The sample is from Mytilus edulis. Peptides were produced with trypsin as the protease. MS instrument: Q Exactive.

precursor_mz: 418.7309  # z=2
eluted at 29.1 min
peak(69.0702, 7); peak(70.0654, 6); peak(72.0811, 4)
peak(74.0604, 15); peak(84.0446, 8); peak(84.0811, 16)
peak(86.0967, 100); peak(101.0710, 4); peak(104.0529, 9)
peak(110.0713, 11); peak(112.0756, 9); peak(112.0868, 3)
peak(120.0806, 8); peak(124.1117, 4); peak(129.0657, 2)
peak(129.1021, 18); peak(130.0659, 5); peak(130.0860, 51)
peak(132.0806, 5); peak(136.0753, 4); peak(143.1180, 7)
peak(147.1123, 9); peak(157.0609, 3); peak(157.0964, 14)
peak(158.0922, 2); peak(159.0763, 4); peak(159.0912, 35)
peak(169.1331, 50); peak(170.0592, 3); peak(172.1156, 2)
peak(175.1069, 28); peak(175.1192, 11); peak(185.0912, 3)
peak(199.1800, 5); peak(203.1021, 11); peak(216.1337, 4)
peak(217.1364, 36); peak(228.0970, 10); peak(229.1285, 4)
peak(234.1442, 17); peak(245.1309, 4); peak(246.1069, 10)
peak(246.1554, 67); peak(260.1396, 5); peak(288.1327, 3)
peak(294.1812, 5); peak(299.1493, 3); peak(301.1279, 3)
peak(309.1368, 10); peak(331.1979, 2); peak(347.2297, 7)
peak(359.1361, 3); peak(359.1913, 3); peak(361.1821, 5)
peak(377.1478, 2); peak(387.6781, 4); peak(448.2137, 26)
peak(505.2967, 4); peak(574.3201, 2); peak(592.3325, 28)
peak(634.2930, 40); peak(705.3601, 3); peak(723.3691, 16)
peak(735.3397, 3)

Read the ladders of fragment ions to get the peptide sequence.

The precursor sits at m/z 418.7309 with charge 2+, so the neutral mass is 835.447 Da.

In the y series, reading runs from the C-terminus and begins at water plus a proton (19.018):
y1 147.1123: +128.0945 = K
y2 234.1442: +87.0319 = S
y3 347.2297: +113.0855 = L/I
y5 505.2967: +158.0670 = a gap that fits A + S, or G + T (order open)
y6 592.3325: +87.0358 = S
y7 723.3691: +131.0366 = M
MH+ minus the last y ion: 113.09 = L/I

Partial sequence: LMS<158.0670>LSK. Any L could be I.

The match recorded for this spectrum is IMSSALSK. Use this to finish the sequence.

Gap 158.0670 -> SA (158.069)
The peptide's calculated mass is 835.447 Da.

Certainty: high
Interpreted peaks: 84.0811 K-NH3 immonium | 86.0967 L/I immonium | 104.0529 M immonium | 129.1021 y1-H2O | 130.0860 y1-NH3 | 147.1123 y1 | 216.1337 y2-H2O | 217.1364 a2 | 228.0970 int(SSA-H2O) | 234.1442 y2 | 245.1309 b2 | 246.1069 int(SSA) | 347.2297 y3 | 359.1913 int(SSAL) | 377.1478 int(MSSA) | 505.2967 y5 | 574.3201 y6-H2O | 592.3325 y6 | 705.3601 y7-H2O | 723.3691 y7